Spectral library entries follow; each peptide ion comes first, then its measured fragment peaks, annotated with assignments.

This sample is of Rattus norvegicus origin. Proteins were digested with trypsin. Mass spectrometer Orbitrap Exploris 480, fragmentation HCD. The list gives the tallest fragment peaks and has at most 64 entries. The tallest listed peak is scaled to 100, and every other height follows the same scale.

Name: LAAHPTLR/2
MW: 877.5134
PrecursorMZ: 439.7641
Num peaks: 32
110.0710 13 H immonium
129.1025 6
157.1333 5 a2+
175.1185 5 y1+
178.1341 2
181.1078 2 int(AH-CO)
185.1280 6 b2+
209.1042 10 int(AH)
214.0355 2
280.1399 5 int(AAH)
312.1857 11 y5++
347.2068 3
348.2037 2
365.2265 8 a4+
383.2233 6 y7++
393.2235 6 b4+
468.2929 3 y4-H2O+
469.1982 2
469.2803 5 y4-NH3+
476.2468 3
486.2123 2
486.3034 100 y4+
486.3949 2
606.3391 3 y5-NH3+
607.2847 4
623.3606 15 y5+
694.3991 23 y6+
715.4078 3
721.3314 8
765.4345 12 y7+
766.4472 4
779.3977 2
Posterior probability: 0.99

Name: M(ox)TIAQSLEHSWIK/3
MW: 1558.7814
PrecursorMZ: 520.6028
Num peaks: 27
116.6855 17
120.0808 34
130.0859 23 y1-NH3+
136.0758 23
147.1130 38 y1+
162.3188 19
173.1285 100
234.1460 20
249.0923 20 b2+
260.1966 30 y2+
500.2604 25 y8++
533.3160 26 y4+
555.7822 28 y9-NH3++
592.7869 18
599.8157 64 y10++
612.2903 23
621.2932 18
626.3048 18
639.3171 19
679.3455 30
679.8473 37
799.4039 40 y6+
912.4926 31 y7+
999.5275 39 y8+
1124.5551 20
1274.6746 19
1602.5547 22
Posterior probability: 0.99